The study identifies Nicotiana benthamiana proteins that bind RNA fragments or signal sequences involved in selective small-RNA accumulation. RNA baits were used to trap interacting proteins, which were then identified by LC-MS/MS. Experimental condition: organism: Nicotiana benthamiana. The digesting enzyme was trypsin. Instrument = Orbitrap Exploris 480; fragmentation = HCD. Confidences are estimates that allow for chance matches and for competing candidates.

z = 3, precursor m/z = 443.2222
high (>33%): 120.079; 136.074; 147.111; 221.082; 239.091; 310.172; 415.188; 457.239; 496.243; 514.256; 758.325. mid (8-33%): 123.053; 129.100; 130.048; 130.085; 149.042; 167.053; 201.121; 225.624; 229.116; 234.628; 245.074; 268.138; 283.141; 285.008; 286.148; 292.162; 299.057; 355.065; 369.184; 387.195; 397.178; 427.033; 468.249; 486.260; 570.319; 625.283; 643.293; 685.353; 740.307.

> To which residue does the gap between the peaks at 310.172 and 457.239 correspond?
With a residue mass of 147.068, phenylalanine (F) matches the gap of 147.067.

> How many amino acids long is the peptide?
It has 10 residues.

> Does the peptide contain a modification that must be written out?
No, none to report.

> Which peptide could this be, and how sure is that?
  EREVEDLFYK (prob. 0.99)

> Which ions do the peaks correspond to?
120.079 F immonium, 129.100 y1-H2O, 130.085 y1-NH3, 136.074 Y immonium, 147.111 y1, 201.121 int(EV-CO), 229.116 int(EV), 245.074 int(ED), 268.138 b2-H2O, 286.148 b2, 292.162 y2-H2O, 310.172 y2, 387.195 a3, 397.178 b3-H2O, 415.188 b3, 457.239 y3, 486.260 a4, 496.243 b4-H2O, 514.256 b4, 570.319 y4, 625.283 b5-H2O, 643.293 b5, 685.353 y5, 740.307 b6-H2O, 758.325 b6

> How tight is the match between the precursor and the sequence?
The calculated m/z is 443.2225, so the error is -0.6 ppm.